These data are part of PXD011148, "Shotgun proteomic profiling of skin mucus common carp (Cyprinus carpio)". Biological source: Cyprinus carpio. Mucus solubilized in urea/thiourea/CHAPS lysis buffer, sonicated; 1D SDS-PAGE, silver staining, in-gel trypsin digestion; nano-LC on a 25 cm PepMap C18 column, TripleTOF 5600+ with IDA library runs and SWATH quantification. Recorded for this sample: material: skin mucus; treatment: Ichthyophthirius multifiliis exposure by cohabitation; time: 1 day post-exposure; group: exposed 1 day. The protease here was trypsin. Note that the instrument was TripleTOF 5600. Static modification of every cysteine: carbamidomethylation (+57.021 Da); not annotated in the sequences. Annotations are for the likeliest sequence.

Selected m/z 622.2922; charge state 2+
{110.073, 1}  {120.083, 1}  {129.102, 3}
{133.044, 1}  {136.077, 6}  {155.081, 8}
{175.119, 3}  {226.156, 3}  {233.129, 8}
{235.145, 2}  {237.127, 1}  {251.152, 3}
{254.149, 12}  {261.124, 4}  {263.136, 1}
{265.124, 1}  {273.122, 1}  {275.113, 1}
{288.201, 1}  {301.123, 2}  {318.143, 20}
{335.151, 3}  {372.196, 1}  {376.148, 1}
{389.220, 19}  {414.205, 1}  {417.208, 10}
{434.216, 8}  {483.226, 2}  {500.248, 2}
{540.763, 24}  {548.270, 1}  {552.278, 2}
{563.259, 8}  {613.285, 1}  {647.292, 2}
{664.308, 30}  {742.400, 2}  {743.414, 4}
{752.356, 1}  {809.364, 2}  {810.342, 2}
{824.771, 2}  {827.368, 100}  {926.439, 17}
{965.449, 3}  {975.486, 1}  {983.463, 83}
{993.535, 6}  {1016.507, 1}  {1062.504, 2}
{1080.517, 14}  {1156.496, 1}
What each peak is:
133.04,imm C(cam)
136.08,imm Y
155.08,internal PG
175.12,y_1
233.13,a_2
254.15,internal PGV
261.12,b_2
318.14,b_3
335.15,y_2
389.22,a_4
417.21,b_4
434.22,y_3
483.23,y_8-H2O++
540.76,y_9++
563.26,y_4
613.29,prec-H2O++
647.29,y_5-NH3
664.31,y_5
809.36,y_6-H2O
810.34,y_6-NH3
827.37,y_6
926.44,y_7
965.45,y_8-H2O
983.46,y_8
1062.50,y_9-H2O
1080.52,y_9
Shortlist: {"YPGVYTEVCR": 0.99}
Mods: only the fixed ones | Chemical formula: C55H82N14O17S | Monoisotopic mass: 1242.5703 Da | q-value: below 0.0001 | Order not fixed by the main ion series: none